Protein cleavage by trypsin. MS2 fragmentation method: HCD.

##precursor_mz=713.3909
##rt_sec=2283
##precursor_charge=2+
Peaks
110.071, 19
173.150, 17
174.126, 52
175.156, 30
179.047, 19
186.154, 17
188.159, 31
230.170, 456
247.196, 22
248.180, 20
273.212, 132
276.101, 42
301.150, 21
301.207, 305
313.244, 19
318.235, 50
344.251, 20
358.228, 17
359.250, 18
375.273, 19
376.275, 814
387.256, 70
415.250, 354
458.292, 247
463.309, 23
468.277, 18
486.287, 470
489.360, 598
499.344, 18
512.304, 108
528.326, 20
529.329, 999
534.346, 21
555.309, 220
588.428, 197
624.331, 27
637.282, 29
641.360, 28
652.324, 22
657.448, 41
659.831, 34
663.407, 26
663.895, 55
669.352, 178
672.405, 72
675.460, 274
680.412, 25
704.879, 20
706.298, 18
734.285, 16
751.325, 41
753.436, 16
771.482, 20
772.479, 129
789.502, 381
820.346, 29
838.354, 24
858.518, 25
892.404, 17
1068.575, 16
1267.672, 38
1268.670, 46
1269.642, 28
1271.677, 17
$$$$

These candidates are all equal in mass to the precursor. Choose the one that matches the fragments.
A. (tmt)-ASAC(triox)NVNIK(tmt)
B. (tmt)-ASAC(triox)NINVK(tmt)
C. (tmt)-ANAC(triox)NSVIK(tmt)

(C)
Matched b and y fragment ions: 3 for A, 2 for B and 11 for C.

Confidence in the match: fairly high
Explained peaks: tag ion (230.17), a(1) (273.21), int(NSV) (301.15), b(1) (301.21), y(1)-NH3 (359.25), y(1) (376.28), a(2) (387.26), b(2) (415.25), a(3) (458.29), b(3)-H2O (468.28), b(3) (486.29), y(2) (489.36), y(3) (588.43), b(4) (637.28), y(4)-H2O (657.45), y(4) (675.46), precursor-NH3++ (704.88), b(5) (751.33), y(5)-NH3 (772.48), y(5) (789.50), b(6)-H2O (820.35), b(6) (838.35)